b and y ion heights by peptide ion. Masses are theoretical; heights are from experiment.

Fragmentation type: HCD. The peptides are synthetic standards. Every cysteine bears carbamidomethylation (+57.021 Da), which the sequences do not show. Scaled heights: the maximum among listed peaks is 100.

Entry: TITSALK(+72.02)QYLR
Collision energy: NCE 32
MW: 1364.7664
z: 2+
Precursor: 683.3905
peak_mz | Relative intensity | annotation
175.119 | 88 | y1
215.139 | 85 | b2
288.203 | 40 | y2
316.187 | 12 | b3
394.232 | 2 | b7++
446.766 | 6 | y6++
451.266 | 17 | y3
474.256 | 1 | b5
525.801 | 4 | y8++
579.325 | 39 | y4
779.441 | 38 | y5
787.456 | 3 | b7
892.525 | 30 | y6
963.562 | 44 | y7
1050.594 | 41 | y8
1151.642 | 100 | y9

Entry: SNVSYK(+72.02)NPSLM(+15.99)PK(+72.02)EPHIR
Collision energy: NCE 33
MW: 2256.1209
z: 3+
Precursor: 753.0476
peak_mz | Relative intensity | annotation
175.119 | 16 | y1
202.082 | 73 | b2
261.661 | 1 | y4++
288.203 | 5 | y2
301.151 | 15 | b3
388.183 | 5 | b4
425.262 | 2 | y3
433.206 | 4 | b7++
474.767 | 15 | y7++
522.315 | 37 | y4
548.284 | 4 | y8++
551.246 | 2 | b5
651.357 | 11 | y5
696.869 | 21 | y11++
751.362 | 8 | b6
753.890 | 8 | y12++
851.473 | 7 | y6
853.948 | 1 | y13++
865.405 | 3 | b7
948.526 | 100 | y7
1028.530 | 2 | y16++
1085.552 | 1 | y17++
1095.562 | 15 | y8
1295.678 | 3 | y10
1392.730 | 16 | y11
1506.773 | 4 | y12

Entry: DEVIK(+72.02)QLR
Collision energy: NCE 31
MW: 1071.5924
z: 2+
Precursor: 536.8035
peak_mz | Relative intensity | annotation
175.119 | 61 | y1
245.077 | 98 | b2
288.203 | 16 | y2
329.176 | 2 | b5++
344.145 | 34 | b3
365.235 | 18 | y5++
414.769 | 5 | y6++
416.262 | 27 | y3
457.229 | 3 | b4
616.378 | 79 | y4
729.462 | 100 | y5
785.404 | 1 | b6
828.530 | 32 | y6
898.488 | 2 | b7

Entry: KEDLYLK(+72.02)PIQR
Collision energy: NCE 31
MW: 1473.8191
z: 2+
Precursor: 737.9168
peak_mz | Relative intensity | annotation
175.119 | 91 | y1
258.145 | 69 | b2
303.178 | 22 | y2
357.219 | 6 | y5++
373.172 | 51 | b3
413.761 | 2 | y6++
416.262 | 4 | y3
486.256 | 29 | b4
495.293 | 5 | y7++
513.314 | 100 | y4
649.319 | 23 | b5
713.430 | 63 | y5
762.403 | 27 | b6
826.515 | 95 | y6
962.519 | 29 | b7
989.578 | 77 | y7
1059.572 | 1 | b8
1102.662 | 33 | y8
1172.656 | 3 | b9
1217.689 | 56 | y9
1346.731 | 43 | y10

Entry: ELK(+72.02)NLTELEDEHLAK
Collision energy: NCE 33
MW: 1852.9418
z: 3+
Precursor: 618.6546
peak_mz | Relative intensity | annotation
147.113 | 100 | y1
218.150 | 21 | y2
243.134 | 27 | b2
443.250 | 20 | b3
597.336 | 20 | y5
712.362 | 33 | y6
841.405 | 48 | y7
954.489 | 71 | y8
1083.532 | 30 | y9
1184.579 | 43 | y10

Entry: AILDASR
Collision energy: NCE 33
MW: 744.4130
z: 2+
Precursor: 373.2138
peak_mz | Relative intensity | annotation
175.119 | 32 | y1
185.128 | 20 | b2
262.151 | 4 | y2
281.153 | 1 | y5++
298.213 | 1 | b3
333.188 | 84 | y3
448.215 | 54 | y4
561.299 | 100 | y5
674.383 | 3 | y6

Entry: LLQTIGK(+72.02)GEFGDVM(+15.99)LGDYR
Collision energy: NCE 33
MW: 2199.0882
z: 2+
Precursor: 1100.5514
peak_mz | Relative intensity | annotation
175.119 | 19 | y1
227.175 | 20 | b2
338.182 | 100 | y2
355.234 | 21 | b3
453.209 | 5 | y3
456.282 | 29 | b4
510.231 | 10 | y4
623.315 | 13 | y5
770.350 | 7 | y6
869.419 | 16 | y7
984.445 | 5 | y8
1041.467 | 19 | y9
1188.535 | 15 | y10
1317.578 | 6 | y11
1374.599 | 39 | y12
1574.716 | 10 | y13
1631.737 | 36 | y14
1744.821 | 7 | y15
1845.869 | 5 | y16

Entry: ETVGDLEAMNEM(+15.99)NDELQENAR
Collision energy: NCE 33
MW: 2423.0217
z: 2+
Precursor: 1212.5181
peak_mz | Relative intensity | annotation
175.119 | 66 | y1
231.098 | 34 | b2
246.156 | 35 | y2
360.199 | 92 | y3
387.187 | 15 | b4
489.242 | 84 | y4
502.214 | 22 | b5
615.298 | 14 | b6
617.300 | 91 | y5
730.384 | 95 | y6
815.378 | 13 | b8
859.427 | 100 | y7
974.454 | 39 | y8
1088.497 | 80 | y9
1235.532 | 36 | y10
1364.575 | 18 | y11
1478.618 | 60 | y12
1609.658 | 26 | y13
1680.695 | 31 | y14

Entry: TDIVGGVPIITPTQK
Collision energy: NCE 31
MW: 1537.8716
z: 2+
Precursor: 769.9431
peak_mz | Relative intensity | annotation
147.113 | 8 | y1
217.082 | 28 | b2
275.171 | 3 | y2
330.166 | 60 | b3
376.219 | 3 | y3
429.234 | 11 | b4
449.274 | 1 | y8++
473.272 | 49 | y4
486.256 | 7 | b5
527.319 | 1 | y10++
543.277 | 21 | b6
574.320 | 23 | y5
642.346 | 18 | b7
687.404 | 13 | y6
719.419 | 2 | y14++
897.540 | 100 | y8
965.567 | 2 | b10
996.609 | 2 | y9
1053.630 | 4 | y10
1066.614 | 1 | b11
1110.652 | 32 | y11
1209.720 | 7 | y12

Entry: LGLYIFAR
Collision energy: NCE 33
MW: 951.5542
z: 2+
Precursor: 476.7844
peak_mz | Relative intensity | annotation
171.113 | 23 | b2
175.119 | 48 | y1
246.156 | 7 | y2
284.197 | 18 | b3
393.224 | 41 | y3
506.309 | 89 | y4
669.372 | 100 | y5
782.456 | 27 | y6
839.477 | 93 | y7

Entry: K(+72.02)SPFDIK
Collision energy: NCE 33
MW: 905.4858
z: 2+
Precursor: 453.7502
peak_mz | Relative intensity | annotation
147.113 | 92 | y1
260.197 | 100 | y2
288.155 | 16 | b2
310.176 | 5 | y5++
375.224 | 15 | y3
385.208 | 2 | b3
522.292 | 10 | y4
532.277 | 7 | b4
619.345 | 62 | y5
647.304 | 2 | b5
706.377 | 21 | y6